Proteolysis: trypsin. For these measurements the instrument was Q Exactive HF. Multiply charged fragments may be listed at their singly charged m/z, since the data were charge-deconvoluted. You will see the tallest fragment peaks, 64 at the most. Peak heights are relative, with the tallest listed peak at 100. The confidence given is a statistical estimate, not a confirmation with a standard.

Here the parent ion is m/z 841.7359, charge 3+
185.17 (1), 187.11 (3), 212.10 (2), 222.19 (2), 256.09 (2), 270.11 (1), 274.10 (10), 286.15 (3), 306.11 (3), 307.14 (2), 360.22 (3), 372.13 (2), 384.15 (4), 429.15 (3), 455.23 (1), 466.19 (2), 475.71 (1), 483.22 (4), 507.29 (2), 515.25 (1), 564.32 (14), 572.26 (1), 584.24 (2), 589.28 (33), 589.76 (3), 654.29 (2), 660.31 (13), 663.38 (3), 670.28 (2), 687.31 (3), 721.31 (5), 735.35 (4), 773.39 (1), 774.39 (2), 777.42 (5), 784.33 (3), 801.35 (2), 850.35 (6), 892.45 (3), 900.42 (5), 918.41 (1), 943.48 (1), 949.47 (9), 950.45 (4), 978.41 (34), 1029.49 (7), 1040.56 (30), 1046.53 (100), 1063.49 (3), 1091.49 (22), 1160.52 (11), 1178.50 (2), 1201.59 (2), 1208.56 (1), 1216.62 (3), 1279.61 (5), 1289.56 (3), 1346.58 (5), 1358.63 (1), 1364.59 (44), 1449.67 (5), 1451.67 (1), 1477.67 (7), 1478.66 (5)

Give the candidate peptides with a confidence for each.
SVEMHHEQLSEGLPGDNVGFNVK
ID confidence: confident, 99%

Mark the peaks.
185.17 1 ?
187.11 3 b2
212.10 2 ?
222.19 2 ?
256.09 2 internal-SEG-18
270.11 1 internal-PGD
274.10 10 internal-SEG
286.15 3 ?
306.11 3 ?
307.14 2 ?
360.22 3 y3
372.13 2 ?
384.15 4 internal-PGDN
429.15 3 ?
455.23 1 ?
466.19 2 ?
475.71 1 ?
483.22 4 internal-PGDNV
507.29 2 y4
515.25 1 y10-17^2
564.32 14 y5
572.26 1 ?
584.24 2 b5
589.28 33 ?
589.76 3 b10^2
654.29 2 b11^2
660.31 13 ?
663.38 3 y6
670.28 2 ?
687.31 3 ?
721.31 5 b6
735.35 4 ?
773.39 1 y15^2
774.39 2 ?
777.42 5 y7
784.33 3 ?
801.35 2 ?
850.35 6 b7
892.45 3 y8
900.42 5 ?
918.41 1 ?
943.48 1 ?
949.47 9 y9
950.45 4 ?
978.41 34 b8
1029.49 7 y10-17
1040.56 30 ?
1046.53 100 y10
1063.49 3 ?
1091.49 22 b9
1160.52 11 b10-18
1178.50 2 b10
1201.59 2 ?
1208.56 1 ?
1216.62 3 y12
1279.61 5 ?
1289.56 3 b11-18
1346.58 5 b12-18
1358.63 1 ?
1364.59 44 b12
1449.67 5 a13
1451.67 1 ?
1477.67 7 b13
1478.66 5 ?

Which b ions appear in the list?
b2, b5, b6, b7, b8, b9, b10, b11, b12 and b13.